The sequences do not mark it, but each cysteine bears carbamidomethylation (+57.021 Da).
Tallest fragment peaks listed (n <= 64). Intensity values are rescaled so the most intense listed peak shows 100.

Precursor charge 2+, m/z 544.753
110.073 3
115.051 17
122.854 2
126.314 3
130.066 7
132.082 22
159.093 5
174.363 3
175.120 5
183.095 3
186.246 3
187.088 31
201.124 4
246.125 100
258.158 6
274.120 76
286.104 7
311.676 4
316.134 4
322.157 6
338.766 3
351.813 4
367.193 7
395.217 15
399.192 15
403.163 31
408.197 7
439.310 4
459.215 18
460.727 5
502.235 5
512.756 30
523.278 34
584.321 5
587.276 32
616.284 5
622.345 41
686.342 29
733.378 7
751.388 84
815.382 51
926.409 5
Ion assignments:
imm. H	110.073
imm. W	159.093
y1	175.120
a2	246.125
y2-CH4SO	258.158
b2	274.120
y2	322.157
y3-CH4SO	395.217
y6-H2O(2+)	399.192
b3	403.163
y6(2+)	408.197
y3	459.215
b4	502.235
p-CH4SO(2+)	512.756
y4-CH4SO	523.278
y4	587.276
y5-CH4SO	622.345
y5	686.342
y6-CH4SO	751.388
y6	815.382
Proposed sequence: SWEVQHM(ox)R, probability 99%
Backbone bonds with an ion: 6 of 7
Protein's organism: Homo sapiens
Order not shown by the fragments: S1-W2

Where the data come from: The sample material stems from Homo sapiens. The digestion used trypsin. Method used for fragmentation: HCD.